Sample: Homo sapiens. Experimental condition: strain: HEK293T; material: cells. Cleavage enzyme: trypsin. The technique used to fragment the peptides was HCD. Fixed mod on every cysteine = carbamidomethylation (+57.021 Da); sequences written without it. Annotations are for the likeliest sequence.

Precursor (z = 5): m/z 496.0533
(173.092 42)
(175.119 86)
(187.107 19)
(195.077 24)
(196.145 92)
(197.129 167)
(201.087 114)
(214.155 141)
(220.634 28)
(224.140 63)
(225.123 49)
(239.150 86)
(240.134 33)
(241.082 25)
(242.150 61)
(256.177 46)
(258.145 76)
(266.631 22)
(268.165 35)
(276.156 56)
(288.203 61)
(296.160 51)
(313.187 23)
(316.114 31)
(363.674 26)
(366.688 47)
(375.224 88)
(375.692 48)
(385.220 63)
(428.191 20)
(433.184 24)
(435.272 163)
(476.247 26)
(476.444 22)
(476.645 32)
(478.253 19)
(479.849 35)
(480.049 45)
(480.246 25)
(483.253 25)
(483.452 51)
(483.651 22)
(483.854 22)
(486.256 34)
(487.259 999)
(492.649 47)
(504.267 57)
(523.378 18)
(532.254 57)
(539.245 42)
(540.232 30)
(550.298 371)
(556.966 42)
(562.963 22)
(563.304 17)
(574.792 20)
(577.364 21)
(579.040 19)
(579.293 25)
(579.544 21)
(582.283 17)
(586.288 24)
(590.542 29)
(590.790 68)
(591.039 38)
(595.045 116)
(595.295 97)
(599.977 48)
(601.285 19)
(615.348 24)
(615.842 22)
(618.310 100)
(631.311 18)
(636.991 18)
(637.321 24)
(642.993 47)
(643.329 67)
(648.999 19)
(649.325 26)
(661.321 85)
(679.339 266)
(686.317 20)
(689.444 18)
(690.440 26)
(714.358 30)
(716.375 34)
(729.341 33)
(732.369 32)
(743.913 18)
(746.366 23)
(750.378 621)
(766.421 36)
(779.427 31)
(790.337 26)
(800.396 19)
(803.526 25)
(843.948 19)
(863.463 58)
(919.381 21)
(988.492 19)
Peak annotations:
618.31	y5
375.22	y3
239.15	b2-NH3
258.15	y2-H2O
385.22	b3
504.27	y4
532.25	b4
276.16	y2
483.45	precursor-CH4SO^5+ isotope
492.65	precursor-NH3^5+
256.18	b2
486.26	y4-H2O
729.34	y6-NH3
779.43	y13^2+
790.34	b6
483.25	precursor-CH4SO^5+
615.35	y10^2+
746.37	y6
562.96	y14^3+
483.85	precursor-CH4SO^5+ 3rd isotope
266.63	b4^2+
483.65	precursor-CH4SO^5+ 2nd isotope
919.38	b7
649.00	y16^3+
988.49	y8
843.95	y14^2+
601.29	y5-NH3
800.40	b13-H2O^2+
743.91	y12^2+
Interpretation: VREM(+15.99)EEEAEKLKELQNEVEK
Confidence: confident
Modified residues: oxidation on M4; Elemental formula: C103H174N28O40S; Error: +5.6 ppm; Cleavages seen: 13 of 19; Organism: Homo sapiens; Precursor neutral mass: 2475.230 Da; Order taken from the database: V1-R2, E9-K10, L11-K12, E13-L14, E19-K20